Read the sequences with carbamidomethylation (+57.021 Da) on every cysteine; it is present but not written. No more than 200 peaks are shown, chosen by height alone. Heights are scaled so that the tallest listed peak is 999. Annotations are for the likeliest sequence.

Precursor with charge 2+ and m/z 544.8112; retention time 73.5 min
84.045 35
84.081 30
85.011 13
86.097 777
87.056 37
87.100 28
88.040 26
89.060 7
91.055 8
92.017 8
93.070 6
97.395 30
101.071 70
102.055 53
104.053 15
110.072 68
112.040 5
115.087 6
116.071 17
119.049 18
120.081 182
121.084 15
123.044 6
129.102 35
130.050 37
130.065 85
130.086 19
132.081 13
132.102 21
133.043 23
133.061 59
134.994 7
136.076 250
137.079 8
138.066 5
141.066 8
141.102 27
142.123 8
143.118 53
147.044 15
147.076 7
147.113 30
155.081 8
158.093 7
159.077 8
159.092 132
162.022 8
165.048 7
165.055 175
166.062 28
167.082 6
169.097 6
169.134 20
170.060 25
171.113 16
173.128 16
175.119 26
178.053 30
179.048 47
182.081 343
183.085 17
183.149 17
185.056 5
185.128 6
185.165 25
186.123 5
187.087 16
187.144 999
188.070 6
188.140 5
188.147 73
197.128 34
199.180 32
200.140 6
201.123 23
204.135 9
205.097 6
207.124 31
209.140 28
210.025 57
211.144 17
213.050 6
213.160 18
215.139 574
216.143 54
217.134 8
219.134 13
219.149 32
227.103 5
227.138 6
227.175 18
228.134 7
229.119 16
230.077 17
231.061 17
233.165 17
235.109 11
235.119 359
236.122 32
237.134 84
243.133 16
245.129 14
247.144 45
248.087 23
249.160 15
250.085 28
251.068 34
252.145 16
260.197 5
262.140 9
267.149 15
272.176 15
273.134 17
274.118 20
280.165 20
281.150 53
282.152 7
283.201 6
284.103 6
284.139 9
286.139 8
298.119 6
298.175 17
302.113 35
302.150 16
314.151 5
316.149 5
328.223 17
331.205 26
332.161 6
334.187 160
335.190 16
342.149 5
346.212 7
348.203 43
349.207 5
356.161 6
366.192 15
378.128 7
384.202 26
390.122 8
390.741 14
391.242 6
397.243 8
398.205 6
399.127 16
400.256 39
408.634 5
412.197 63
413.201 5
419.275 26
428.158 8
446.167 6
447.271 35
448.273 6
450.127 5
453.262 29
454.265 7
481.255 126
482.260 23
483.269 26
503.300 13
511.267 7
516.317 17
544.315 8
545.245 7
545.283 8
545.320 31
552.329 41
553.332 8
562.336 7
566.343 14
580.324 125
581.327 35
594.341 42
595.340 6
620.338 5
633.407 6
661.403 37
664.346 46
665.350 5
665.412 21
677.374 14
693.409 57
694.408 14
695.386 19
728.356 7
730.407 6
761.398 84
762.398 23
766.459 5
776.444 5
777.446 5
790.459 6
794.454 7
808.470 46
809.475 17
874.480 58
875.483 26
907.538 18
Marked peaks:
- immonium L/I, 86.097
- immonium L/I isotope, 87.100
- immonium H, 110.072
- immonium F, 120.081
- immonium F isotope, 121.084
- immonium Y, 136.076
- immonium Y isotope, 137.079
- y1, 182.081
- y1 isotope, 183.085
- internal-IP-CO, 183.149
- a2, 187.144
- a2 isotope, 188.147
- b2-H2O, 197.128
- internal-LI-CO, 199.180
- internal-PH-CO, 207.124
- internal-HV-CO, 209.140
- internal-IP, 211.144
- b2, 215.139
- b2 isotope, 216.143
- internal-VF-CO, 219.149
- internal-LI, 227.175
- internal-PH, 235.119
- internal-PH isotope, 236.122
- internal-HV, 237.134
- internal-VF, 247.144
- y2, 281.150
- y2 isotope, 282.152
- b3, 328.223
- b6++, 331.205
- internal-PHV, 334.187
- internal-PHV isotope, 335.190
- internal-VFV, 346.212
- internal-IPH, 348.203
- internal-IPH isotope, 349.207
- internal-HVF, 384.202
- internal-IPHV, 447.271
- internal-IPHV isotope, 448.273
- internal-PHVF, 481.255
- internal-PHVF isotope, 482.260
- internal-HVFV, 483.269
- b5, 562.336
- internal-PHVFV, 580.324
- internal-PHVFV isotope, 581.327
- a6, 633.407
- b6, 661.403
- y5, 664.346
- y5 isotope, 665.350
- y6, 761.398
- y6 isotope, 762.398
- b7-H2O, 790.459
- b7, 808.470
- b7 isotope, 809.475
- y7, 874.480
- y7 isotope, 875.483
- b8, 907.538
Putative peptide: TLIPHVFVY
Match probability: 98%
Alternatives: none
Intensity explained: 66%; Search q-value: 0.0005; Protein match: Uncharacterized protein (PLOB_00044706, A0ABN8PKG7); Position in protein: 60-68; Species: Porites lobata; Neutral mass: 1087.608 Da; Cleavage: one end was not made by the enzyme; Stretches of unproven order: T1-L2

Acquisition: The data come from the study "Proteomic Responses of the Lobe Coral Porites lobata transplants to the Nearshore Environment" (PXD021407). Material from Porites lobata was analysed. Recorded for this sample: material: coral fragment; extract: host S9 post-mitochondrial protein fraction, tryptic digest. Proteolysis was carried out with trypsin. Fragmentation was carried out by HCD, with Q Exactive as the instrument.